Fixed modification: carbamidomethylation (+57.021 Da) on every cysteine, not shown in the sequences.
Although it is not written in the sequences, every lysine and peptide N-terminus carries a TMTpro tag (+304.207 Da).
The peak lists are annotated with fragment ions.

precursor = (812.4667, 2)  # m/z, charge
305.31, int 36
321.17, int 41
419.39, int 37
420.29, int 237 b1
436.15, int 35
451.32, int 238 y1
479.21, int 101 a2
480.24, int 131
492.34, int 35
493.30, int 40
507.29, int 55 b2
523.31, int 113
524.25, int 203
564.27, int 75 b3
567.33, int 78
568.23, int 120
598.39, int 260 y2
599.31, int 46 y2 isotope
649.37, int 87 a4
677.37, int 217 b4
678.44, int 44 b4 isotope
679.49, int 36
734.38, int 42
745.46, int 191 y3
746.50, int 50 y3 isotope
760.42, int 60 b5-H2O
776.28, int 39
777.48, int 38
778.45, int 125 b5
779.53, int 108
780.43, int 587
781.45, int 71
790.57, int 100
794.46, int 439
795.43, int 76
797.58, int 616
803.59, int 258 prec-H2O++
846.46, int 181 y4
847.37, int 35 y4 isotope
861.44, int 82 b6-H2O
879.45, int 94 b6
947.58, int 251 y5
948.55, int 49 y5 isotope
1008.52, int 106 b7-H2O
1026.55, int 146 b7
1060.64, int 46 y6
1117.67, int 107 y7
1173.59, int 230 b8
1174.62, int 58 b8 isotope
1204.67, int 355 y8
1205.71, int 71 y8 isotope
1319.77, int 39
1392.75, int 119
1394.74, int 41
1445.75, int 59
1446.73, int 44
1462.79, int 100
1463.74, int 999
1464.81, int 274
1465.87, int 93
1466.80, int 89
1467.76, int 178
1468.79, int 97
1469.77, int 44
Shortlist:
  DSGLTTFFK - secure
Mods: only the fixed ones | Formula: C63[13C]14H120N12[15N]4O21 | Monoisotopic mass: 1622.9165 Da | Matched intensity: 43% | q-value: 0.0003 | Taxon: Homo sapiens | Residues the ladder does not order: none

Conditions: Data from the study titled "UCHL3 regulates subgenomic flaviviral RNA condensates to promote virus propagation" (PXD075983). Species of origin: Homo sapiens. Conditions of this sample: strain: HEK293; material: streptavidin pulldown of cell lysate; extract: biotinylated proteins (BASU proximity labelling, streptavidin enrichment); mixed conditions: ZIKV sfRNA-BoxB or control RNA motif, Zika virus or mock infection. Cleavage enzyme: trypsin. Which instrument and fragmentation? Q Exactive HF and CID. Fragment m/z values are accurate only to about 0.5.